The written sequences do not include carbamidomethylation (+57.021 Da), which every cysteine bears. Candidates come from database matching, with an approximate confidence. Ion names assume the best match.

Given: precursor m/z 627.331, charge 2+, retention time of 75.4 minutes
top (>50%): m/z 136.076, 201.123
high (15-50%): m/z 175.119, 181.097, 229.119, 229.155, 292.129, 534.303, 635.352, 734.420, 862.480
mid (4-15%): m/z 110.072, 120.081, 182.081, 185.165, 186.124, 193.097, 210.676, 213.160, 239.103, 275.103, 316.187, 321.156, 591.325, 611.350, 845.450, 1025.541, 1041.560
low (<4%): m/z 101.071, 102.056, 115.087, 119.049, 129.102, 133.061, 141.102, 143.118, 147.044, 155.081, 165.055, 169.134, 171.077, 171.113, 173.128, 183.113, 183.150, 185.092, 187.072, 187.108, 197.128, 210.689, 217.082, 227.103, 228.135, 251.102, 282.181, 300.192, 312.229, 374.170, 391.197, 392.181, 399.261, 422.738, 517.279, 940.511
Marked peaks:
m/z 101.071: imm. Q
m/z 136.076: imm. Y
m/z 169.134: int. PV-CO
m/z 175.119: y1
m/z 197.128: int. PV
m/z 201.123: a2
m/z 228.135: int. QV
m/z 229.119: b2
m/z 292.129: int. YQ
m/z 321.156: y2-NH3
m/z 374.170: b3-H2O
m/z 391.197: int. YQV
m/z 392.181: b3
m/z 422.738: y7-H2O^2+
m/z 517.279: y4-NH3
m/z 534.303: y4
m/z 635.352: y5
m/z 734.420: y6
m/z 845.450: y7-NH3
m/z 862.480: y7
m/z 1025.541: y8
Call: DIYQVTPVYR (very high)
Mods: none | Elemental formula: C58H88N14O17 | Backbone bonds with an ion: 6 of 9 | Protein: Tubulointerstitial nephritis antigen-like (TINAGL1, Q9GZM7) | Position in protein: 336-345 | Precursor neutral mass: 1252.647 Da | Peptide ends: one end was not made by the enzyme

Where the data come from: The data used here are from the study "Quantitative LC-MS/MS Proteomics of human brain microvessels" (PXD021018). Material from Homo sapiens was analysed. The sample was digested using trypsin. Recorded with HCD fragmentation (instrument: Q Exactive HF).